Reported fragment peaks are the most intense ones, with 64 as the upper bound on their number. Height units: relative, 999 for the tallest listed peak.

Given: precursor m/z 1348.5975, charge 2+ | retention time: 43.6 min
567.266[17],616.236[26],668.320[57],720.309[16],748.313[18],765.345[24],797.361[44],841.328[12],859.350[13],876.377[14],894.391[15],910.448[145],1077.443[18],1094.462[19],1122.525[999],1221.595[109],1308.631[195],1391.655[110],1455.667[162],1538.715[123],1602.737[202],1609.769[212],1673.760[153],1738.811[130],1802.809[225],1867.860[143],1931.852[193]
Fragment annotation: y4 at 567.266, y5 at 668.320, y6 at 797.361, y7 at 910.448, y9 at 1122.525, y10 at 1221.595, y11 at 1308.631, y12 at 1455.667, y13 at 1602.737, y14 at 1673.760, y15 at 1802.809, y16 at 1931.852, b7 at 765.345, b8 at 894.391, b10 at 1094.462, y14-CH4SO at 1609.769, y15-CH4SO at 1738.811, y16-CH4SO at 1867.860, b7-NH3 at 748.313, b8-H2O at 876.377, b10-NH3 at 1077.443
Best hit: FDSSTNLEEAFM(ox)SVPDLETMNFR
Probability: 0.99
Modified residues: oxidation on M12
Calculated monoisotopic mass: 2695.1782 Da
Error: +0.8 ppm
Order not fixed by the main ion series: F1-L7, P15-D16, M20-R23

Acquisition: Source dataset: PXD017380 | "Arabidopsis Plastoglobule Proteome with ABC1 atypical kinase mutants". The sample material stems from Arabidopsis thaliana. Sample details: strain: Col-0; time: 2.5 weeks growth; medium: soil, 16 hour photoperiod. The proteins were cleaved with trypsin. Mass spectrometer used: Q Exactive.